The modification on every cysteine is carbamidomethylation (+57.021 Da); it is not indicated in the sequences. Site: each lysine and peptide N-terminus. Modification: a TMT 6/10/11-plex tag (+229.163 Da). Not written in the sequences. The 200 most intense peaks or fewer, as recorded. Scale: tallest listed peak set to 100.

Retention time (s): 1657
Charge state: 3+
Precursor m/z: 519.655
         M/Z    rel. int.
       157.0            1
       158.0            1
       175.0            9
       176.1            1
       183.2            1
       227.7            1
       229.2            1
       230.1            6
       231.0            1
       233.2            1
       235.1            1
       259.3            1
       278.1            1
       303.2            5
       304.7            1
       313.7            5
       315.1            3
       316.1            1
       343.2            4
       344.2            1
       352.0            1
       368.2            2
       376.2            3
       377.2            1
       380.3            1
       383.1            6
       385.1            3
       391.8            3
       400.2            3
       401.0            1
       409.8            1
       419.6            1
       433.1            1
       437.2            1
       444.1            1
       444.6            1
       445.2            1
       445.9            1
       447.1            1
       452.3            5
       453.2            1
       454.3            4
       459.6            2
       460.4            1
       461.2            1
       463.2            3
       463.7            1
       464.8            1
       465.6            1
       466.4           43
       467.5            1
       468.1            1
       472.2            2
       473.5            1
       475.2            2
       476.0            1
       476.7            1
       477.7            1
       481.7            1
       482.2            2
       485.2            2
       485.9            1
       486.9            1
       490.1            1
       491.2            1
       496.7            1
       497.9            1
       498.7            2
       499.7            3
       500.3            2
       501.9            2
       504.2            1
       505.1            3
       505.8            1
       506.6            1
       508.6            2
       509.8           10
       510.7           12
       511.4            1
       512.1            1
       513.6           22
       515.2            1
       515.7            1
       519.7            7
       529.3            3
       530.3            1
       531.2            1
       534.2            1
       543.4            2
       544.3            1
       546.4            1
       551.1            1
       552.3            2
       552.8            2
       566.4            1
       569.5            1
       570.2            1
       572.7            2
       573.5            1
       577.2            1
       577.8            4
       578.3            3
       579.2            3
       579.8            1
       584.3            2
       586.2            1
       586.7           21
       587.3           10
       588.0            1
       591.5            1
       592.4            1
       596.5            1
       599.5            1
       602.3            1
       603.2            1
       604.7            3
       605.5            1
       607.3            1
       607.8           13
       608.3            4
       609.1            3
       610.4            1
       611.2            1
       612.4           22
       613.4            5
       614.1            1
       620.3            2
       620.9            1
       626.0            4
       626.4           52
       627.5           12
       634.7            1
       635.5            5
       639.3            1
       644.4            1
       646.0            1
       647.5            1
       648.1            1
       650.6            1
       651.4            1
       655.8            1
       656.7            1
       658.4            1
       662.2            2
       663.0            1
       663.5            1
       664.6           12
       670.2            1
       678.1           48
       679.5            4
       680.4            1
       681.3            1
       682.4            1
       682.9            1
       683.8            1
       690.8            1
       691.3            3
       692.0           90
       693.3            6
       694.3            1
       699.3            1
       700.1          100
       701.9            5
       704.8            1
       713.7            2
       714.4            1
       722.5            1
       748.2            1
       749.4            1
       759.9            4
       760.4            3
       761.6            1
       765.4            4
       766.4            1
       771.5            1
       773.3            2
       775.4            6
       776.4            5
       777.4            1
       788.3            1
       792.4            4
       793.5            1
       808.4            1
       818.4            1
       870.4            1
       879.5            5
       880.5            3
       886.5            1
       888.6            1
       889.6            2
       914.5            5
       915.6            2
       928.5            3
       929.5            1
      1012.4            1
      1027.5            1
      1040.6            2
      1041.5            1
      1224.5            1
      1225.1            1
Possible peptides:
1) IGLVYRPGSPLR - 0.99
Modified residues: only the fixed ones
Formula: C69[13C]4H122N19[15N]O17
Calculated mass: 1555.9401 Da
Cleavages seen: 9 of 11
Protein: Hydrogen peroxide-inducible genes activator (oxyR, P0ACQ6)
Order not fixed by the main ion series: L3-V4, G8-S9
Annotated peaks: 175.0 y1, 313.7 y6²⁺, 343.2 b1, 368.2 y3-NH3, 385.1 y3, 391.8 y7²⁺, 400.2 b2, 454.3 y4-H2O, 466.4 b6²⁺, 529.3 y5, 530.3 y5+i, 586.7 b9²⁺, 607.8 y11²⁺, 612.4 b4, 613.4 b4+i, 626.4 y6, 627.5 y6+i, 635.5 b10²⁺, 692.0 b11²⁺, 775.4 b5

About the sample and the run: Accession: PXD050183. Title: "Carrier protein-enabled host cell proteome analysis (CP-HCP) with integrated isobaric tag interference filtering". The sample was prepared from Escherichia coli. Proteins were subjected to digestion with trypsin. Data were collected with CID fragmentation on Orbitrap Fusion. Fragment tolerance: 0.5 m/z.